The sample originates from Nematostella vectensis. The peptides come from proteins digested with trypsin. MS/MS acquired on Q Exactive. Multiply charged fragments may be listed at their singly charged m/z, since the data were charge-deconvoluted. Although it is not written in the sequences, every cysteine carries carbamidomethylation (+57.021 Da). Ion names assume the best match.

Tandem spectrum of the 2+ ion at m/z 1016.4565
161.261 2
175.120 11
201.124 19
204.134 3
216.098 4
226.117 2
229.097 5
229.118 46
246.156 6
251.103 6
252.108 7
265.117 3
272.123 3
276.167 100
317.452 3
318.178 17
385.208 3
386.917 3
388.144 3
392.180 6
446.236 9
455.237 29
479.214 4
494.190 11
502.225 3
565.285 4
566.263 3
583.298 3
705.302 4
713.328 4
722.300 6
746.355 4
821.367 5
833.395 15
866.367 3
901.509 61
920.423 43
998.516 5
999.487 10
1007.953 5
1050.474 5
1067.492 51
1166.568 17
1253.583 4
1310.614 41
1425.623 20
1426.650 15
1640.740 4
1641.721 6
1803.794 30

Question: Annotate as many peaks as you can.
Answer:
- 204.134: y2 +GK
- 318.178: y3 +N
- 455.237: y4 +H
- 583.298: y5 +Q
- 746.355: y6 +Y
- 833.395: y7 +S
- 920.423: y8 +S
- 1067.492: y9 +F
- 1166.568: y10 +V
- 1253.583: y11 +S
- 1310.614: y12 +G
- 1425.623: y13 +D
- 713.328: y13++
- 1640.740: y15 +SQ
- 1803.794: y16 +Y
- 229.118: b2 +VE
- 392.180: b3 +Y
- 479.214: b4 +S
- 722.300: b6 +QD
- 866.367: b8 +GS
- 566.263: y5-NH3
- 1050.474: y9-NH3
- 201.124: a2
- 1007.953: prec-NH3++
- 216.098: internal SQ
- 251.103: internal YS
- 252.108: internal HN
- 388.144: internal SQDG
- 494.190: internal YSQD

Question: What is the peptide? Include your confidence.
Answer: VEYSQDGSVFSSYQHNGK [0.99]

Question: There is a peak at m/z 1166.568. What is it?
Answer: The signal at m/z 1166.568 corresponds to y10, namely the last 10 residues (VFSSYQHNGK), charge 1+.

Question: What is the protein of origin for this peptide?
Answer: F5/8 type C domain-containing protein (NEMVEDRAFT_v1g129973, A7SSH2), residues 463 to 480.

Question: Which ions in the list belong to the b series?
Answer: b2, b3, b4, b6 and b8.

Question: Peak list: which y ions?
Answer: y2, y3, y4, y5, y6, y7, y8, y9, y10, y11, y12, y13, y15 and y16.